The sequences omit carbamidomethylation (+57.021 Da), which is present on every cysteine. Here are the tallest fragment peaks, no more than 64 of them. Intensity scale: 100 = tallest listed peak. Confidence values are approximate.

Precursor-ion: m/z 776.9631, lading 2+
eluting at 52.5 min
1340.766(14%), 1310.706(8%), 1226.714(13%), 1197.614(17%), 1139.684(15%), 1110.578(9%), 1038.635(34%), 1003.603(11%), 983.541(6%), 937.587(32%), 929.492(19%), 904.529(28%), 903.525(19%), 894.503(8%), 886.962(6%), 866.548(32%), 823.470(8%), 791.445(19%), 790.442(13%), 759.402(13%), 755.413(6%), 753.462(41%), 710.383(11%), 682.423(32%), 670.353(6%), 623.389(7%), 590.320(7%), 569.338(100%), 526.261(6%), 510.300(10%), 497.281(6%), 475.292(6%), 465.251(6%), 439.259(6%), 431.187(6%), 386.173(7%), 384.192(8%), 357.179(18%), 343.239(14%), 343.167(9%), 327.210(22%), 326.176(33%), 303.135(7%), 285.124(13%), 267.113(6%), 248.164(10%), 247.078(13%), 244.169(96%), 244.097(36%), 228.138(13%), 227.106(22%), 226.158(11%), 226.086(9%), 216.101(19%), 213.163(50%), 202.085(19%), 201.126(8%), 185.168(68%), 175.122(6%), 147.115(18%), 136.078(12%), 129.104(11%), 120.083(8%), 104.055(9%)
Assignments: y1 147.115; y2 244.169; y3 343.239; y5 569.338; y6 682.423; y7 753.462; y8 866.548; y9 937.587; y10 1038.635; y11 1139.684; y12 1226.714; y13 1340.766; b2 213.163; b3 327.210; y1-H2O 129.104; y2-H2O 226.158; b5-H2O 497.281; b7-NH3 670.353; a2 185.168; NS internal 202.085; PE internal 227.106; LN internal 228.138; NST-H2O internal 285.124; NST internal 303.135; PEV internal 326.176; LPEV internal 439.259
Sequences that fit:
  VLNSTTALALPEVPK, 0.99
Calculated monoisotopic mass: 1551.8872 Da | Mass error: +15.7 ppm | Share of listed intensity explained: 63% | Bond coverage: 12 of 14 | Order not fixed by the main ion series: V1-L2, P11-E12
Probable co-eluting peptide: NELSSEAITTFVDK, 2+, precursor 777.40. Ions: b2 244.097; b3 357.179; y6 710.383; y7 823.470; y8 894.503; y10 1110.578; y11 1197.614; y12 1310.706

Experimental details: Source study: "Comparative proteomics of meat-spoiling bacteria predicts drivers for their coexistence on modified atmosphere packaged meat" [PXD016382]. Digestion protease: trypsin. Acquired on Q Exactive HF-X with HCD.